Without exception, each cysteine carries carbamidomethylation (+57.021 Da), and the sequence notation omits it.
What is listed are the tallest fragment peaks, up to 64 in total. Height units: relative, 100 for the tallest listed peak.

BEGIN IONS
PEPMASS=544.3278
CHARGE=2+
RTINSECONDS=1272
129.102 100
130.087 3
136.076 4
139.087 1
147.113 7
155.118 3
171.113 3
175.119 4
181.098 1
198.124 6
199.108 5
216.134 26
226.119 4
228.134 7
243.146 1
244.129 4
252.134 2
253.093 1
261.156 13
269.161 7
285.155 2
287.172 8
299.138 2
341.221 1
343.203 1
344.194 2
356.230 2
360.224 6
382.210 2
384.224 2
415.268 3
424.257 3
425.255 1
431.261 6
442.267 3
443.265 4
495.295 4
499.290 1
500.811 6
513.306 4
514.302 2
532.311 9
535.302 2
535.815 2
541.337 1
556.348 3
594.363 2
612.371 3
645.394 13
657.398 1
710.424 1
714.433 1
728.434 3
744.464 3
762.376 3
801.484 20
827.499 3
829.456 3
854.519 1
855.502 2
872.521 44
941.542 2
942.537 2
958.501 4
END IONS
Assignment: SKAGVLTAVNK
Probability correct: 99%
Alternatives: n/a
Elemental formula: C47H86N14O15 | Matched intensity: 84% | Cleavages seen: 10 of 10 | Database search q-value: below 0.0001 | From protein: Zgc:153704 (A0A8P4GUE9) | Position in protein: 130-140 | Measured neutral mass: 1086.641 Da
Assignments: y1-H2O (129.102) | y1-NH3 (130.087) | y1 (147.113) | int(AV) (171.113) | b2-H2O (198.124) | b2-NH3 (199.108) | b2 (216.134) | int(AGV) (228.134) | y2-H2O (243.146) | y2-NH3 (244.129) | y2 (261.156) | b3-H2O (269.161) | int(AVN) (285.155) | b3 (287.172) | int(AGVL) (341.221) | b4 (344.194) | int(KAGV) (356.230) | y3 (360.224) | a5 (415.268) | b5-H2O (425.255) | y4 (431.261) | b5 (443.265) | y10^2+ (500.811) | y5-H2O (514.302) | y5 (532.311) | precursor-NH3^2+ (535.815) | b6 (556.348) | y6 (645.394) | b7 (657.398) | b8-H2O (710.424) | b8 (728.434) | y7 (744.464) | y8 (801.484) | b9 (827.499) | y9-NH3 (855.502) | y9 (872.521) | b10 (941.542) | b10 isotope (942.537)

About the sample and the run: Organism: Dicentrarchus labrax. Sample details: material: blood serum. Peptides were generated by digestion with trypsin. Instrument of acquisition: Orbitrap Exploris 480.